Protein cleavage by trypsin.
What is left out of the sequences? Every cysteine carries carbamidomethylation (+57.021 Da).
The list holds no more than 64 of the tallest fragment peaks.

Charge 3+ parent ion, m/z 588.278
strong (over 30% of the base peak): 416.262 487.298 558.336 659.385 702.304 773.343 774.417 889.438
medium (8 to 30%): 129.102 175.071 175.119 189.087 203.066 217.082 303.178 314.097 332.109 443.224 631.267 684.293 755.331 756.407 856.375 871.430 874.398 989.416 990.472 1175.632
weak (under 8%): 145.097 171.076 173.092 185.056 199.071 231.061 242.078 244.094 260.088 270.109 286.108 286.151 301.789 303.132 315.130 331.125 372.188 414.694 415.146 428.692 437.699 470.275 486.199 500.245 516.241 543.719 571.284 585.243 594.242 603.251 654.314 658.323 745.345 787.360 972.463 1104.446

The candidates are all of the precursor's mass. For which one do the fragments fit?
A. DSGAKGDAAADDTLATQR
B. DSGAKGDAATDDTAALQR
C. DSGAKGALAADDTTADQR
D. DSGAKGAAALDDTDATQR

DSGAKGDAATDDTAALQR, candidate B.

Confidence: 99%
Fragment matches:
145.097	int(AT-CO)
173.092	int(AT)
175.071	a2
175.119	y1
185.056	b2-H2O
189.087	int(TD-CO)
199.071	int(TD-H2O)
203.066	b2
217.082	int(TD)
231.061	int(DD)
242.078	b3-H2O
244.094	int(GDA)
260.088	b3
286.151	y2-NH3
303.132	a4
303.178	y2
314.097	int(TDD-H2O)
315.130	int(GDAA)
331.125	b4
332.109	int(TDD)
372.188	int(AKGD)
416.262	y3
428.692	b10-H2O^2
437.699	b10^2
470.275	y4-NH3
487.298	y4
516.241	b6
543.719	b12-H2O^2
558.336	y5
594.242	b13-H2O^2
603.251	b13^2
631.267	b7
659.385	y6
684.293	b8-H2O
702.304	b8
745.345	a9
755.331	b9-H2O
756.407	y7-H2O
773.343	b9
774.417	y7
856.375	b10-H2O
871.430	y8-H2O
874.398	b10
889.438	y8
989.416	b11
1104.446	b12